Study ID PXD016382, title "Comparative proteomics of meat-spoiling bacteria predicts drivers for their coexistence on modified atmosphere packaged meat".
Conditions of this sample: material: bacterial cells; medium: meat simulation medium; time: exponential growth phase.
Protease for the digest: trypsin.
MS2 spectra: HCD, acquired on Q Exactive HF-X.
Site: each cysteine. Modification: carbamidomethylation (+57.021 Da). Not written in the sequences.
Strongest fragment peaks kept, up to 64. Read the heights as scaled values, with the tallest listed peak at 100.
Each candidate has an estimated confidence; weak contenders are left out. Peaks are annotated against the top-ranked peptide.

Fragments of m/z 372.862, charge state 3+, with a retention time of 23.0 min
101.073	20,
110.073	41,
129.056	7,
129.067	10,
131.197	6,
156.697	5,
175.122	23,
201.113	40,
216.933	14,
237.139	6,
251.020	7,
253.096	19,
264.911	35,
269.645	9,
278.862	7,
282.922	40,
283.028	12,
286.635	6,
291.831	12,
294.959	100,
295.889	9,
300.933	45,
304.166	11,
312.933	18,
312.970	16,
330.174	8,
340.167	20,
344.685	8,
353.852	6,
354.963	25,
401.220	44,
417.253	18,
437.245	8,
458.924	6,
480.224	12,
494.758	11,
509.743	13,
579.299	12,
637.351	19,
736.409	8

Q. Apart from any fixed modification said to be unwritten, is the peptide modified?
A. Nope.

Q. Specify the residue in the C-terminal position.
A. That is arginine (R).

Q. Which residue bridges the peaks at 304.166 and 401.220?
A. Here the gap is 97.054, a match for proline (P) with its residue mass of 97.053.

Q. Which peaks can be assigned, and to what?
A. {"y1": 175.122, "y2": 304.166, "y3": 401.220, "y3 2+": 201.113, "y4 2+": 269.645, "y5": 637.351, "y7 2+": 437.245, "y7 3+": 291.831, "y8 2+": 494.758, "y8 3+": 330.174, "y9 3+": 353.852, "b2": 129.067, "b5": 480.224, "b6": 579.299, "a2": 101.073, "imm. H": 110.073}

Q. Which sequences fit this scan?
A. GADHVVHPER, confident, 99%